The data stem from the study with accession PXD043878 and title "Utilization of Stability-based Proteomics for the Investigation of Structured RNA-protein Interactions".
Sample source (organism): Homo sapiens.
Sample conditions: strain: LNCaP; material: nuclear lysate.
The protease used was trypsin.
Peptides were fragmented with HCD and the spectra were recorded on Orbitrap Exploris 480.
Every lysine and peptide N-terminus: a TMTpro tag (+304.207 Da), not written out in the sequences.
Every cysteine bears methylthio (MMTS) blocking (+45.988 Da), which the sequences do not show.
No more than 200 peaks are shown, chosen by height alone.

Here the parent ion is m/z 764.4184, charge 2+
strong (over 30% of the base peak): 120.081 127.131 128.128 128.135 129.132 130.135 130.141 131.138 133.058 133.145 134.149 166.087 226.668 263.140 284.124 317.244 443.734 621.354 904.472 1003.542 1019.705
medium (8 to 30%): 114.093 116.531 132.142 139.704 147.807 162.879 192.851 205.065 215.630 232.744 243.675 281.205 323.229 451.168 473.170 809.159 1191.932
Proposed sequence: TNTPADVFIVF (0.75)
Neutral mass: 1526.822 Da
Peaks accounted for: 120.081 = Imm-F | 127.131 = tag reporter | 128.128 = tag reporter | 128.135 = tag reporter | 129.132 = tag reporter | 130.135 = tag reporter | 130.141 = tag reporter | 131.138 = tag reporter | 132.142 = tag reporter | 133.145 = tag reporter | 134.149 = tag reporter | 166.087 = y1 | 284.124 = int PAD | 621.354 = b3 | 904.472 = b6 | 1003.542 = b7